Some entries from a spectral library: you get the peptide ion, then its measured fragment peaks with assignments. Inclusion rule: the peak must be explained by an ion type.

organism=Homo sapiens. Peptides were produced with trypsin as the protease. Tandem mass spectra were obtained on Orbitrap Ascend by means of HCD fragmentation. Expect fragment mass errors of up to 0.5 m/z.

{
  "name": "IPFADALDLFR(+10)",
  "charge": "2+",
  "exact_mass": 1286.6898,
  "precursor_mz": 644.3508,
  "Mz": [183.10, 185.09, 211.10, 427.23, 445.22, 560.36, 587.76, 673.41, 744.46, 859.52, 930.55, 938.59, 1077.61, 1174.65],
  "ab": [29, 15, 20, 13, 29, 17, 95, 15, 42, 51, 100, 20, 79, 23],
  "ann": ["a2", "y1", "b2", "y3-H2O", "y3", "y4", "y10++", "y5", "y6", "y7", "y8", "b9-H2O", "y9", "y10"]
}
Confidence: very high, 99%

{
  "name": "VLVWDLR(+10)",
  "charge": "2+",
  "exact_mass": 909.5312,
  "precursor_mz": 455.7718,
  "Mz": [159.08, 167.10, 185.19, 213.14, 280.17, 298.28, 395.21, 413.27, 581.30, 599.37, 680.42, 698.44, 811.53],
  "ab": [3, 3, 64, 29, 5, 76, 3, 12, 4, 54, 3, 100, 27],
  "ann": ["immonium W", "y1-H2O", "y1 or a2", "b2", "y2-H2O", "y2", "y3-H2O", "y3", "y4-H2O", "y4", "y5-H2O", "y5", "y6"]
}
Confidence: very high, 99%